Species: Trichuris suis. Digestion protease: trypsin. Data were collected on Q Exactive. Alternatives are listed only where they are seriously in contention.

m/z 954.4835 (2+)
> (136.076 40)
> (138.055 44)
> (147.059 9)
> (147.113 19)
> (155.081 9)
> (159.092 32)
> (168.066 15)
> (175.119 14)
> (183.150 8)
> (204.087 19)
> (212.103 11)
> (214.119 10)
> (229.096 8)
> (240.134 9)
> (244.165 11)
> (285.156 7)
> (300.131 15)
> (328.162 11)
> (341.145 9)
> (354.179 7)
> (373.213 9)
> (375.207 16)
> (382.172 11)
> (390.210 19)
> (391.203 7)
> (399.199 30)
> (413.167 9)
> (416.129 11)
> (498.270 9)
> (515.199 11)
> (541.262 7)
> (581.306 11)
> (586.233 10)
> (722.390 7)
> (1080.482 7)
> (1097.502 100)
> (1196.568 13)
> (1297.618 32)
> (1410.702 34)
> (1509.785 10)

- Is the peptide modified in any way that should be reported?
  No, there is none to report.

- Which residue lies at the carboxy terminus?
  Arginine, symbol R.

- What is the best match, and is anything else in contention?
  VNNAVITVPAYFNDSQR (very high)

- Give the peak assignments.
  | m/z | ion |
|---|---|
| 175.119 | y1 +R |
| 390.210 | y3 +SQ |
| 1097.502 | y9 |
| 1196.568 | y10 +V |
| 1297.618 | y11 +T |
| 1410.702 | y12 +I |
| 1509.785 | y13 +V |
| 214.119 | b2 +VN |
| 328.162 | b3 +N |
| 399.199 | b4 +A |
| 498.270 | b5 +V |
| 1080.482 | y9-NH3 |
| 382.172 | b4-NH3 |
| 285.156 | int NAV |
| 300.131 | int NNA |
| 136.076 | immonium Y |

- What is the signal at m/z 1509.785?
  You are looking at y13 at m/z 1509.785, which corresponds to the last 13 residues (VITVPAYFNDSQR), charge 1+.

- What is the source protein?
  Chaperone protein DnaK (M513_03661, A0A085MDM5), residues 175 to 191.